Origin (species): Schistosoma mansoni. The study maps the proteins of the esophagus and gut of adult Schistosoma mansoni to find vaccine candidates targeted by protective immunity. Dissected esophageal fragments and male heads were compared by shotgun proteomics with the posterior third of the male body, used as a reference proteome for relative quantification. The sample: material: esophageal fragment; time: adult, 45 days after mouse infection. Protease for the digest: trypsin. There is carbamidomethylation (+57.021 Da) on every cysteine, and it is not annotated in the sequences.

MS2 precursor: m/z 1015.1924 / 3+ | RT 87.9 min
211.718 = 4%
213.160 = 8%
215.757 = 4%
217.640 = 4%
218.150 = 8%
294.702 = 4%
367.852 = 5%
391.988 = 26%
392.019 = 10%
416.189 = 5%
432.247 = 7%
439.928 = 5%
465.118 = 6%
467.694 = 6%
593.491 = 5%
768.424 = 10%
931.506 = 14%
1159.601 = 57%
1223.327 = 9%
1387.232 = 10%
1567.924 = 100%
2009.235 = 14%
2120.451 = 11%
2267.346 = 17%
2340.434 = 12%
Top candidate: VIENVNVIISEFEVANNPMGDLTLDVAK
Confidence in the match: tentative, 60%
Also possible: something unlisted (tentative, 40%)
Neutral mass: 3042.555 Da
Peaks accounted for:
211.718 = 4% ?
213.160 = 8% b(2)
215.757 = 4% ?
217.640 = 4% ?
218.150 = 8% y(2)
294.702 = 4% ?
367.852 = 5% ?
391.988 = 26% ?
392.019 = 10% ?
416.189 = 5% ?
432.247 = 7% y(4)
439.928 = 5% ?
465.118 = 6% ?
467.694 = 6% ?
593.491 = 5% ?
768.424 = 10% b(7)
931.506 = 14% y(9)
1159.601 = 57% y(11)
1223.327 = 9% ?
1387.232 = 10% ?
1567.924 = 100% ?
2009.235 = 14% ?
2120.451 = 11% ?
2267.346 = 17% ?
2340.434 = 12% ?